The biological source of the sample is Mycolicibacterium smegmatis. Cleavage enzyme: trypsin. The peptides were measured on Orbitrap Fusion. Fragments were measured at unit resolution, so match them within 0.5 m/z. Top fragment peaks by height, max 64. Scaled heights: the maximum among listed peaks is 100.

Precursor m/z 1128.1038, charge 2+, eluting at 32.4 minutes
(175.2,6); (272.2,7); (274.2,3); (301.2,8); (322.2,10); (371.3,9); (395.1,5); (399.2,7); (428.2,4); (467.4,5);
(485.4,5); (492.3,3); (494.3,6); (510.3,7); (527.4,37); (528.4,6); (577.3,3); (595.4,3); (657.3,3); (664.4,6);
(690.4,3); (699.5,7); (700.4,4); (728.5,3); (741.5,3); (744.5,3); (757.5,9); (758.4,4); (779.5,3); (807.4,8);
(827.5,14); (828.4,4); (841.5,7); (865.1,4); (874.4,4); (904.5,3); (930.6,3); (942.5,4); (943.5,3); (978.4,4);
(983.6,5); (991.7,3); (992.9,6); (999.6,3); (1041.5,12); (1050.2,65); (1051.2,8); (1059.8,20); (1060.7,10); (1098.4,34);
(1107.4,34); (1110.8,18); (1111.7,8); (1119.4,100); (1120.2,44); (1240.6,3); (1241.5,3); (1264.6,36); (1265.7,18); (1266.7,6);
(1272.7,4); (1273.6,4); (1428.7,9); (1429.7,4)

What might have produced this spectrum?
{"RIEHQVAHEVVSEVDVRPR": "confident"}

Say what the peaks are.
175.2 is y1+, 272.2 is y2+, 428.2 is y3+, 527.4 is y4+, 741.5 is y6+, 1050.2 is y18++, 399.2 is b3+, 664.4 is b5+, 510.3 is y4-NH3+, 371.3 is a3+, 1119.4 is p-H2O++, 528.4 is y4+ 13C

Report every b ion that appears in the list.
b3 and b5.

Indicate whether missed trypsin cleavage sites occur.
The sequence shows 1: after R1.

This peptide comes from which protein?
Putative ligase MSMEG_5435/MSMEI_5285 (MSMEG_5435, A0R3D6), residues 498 to 516.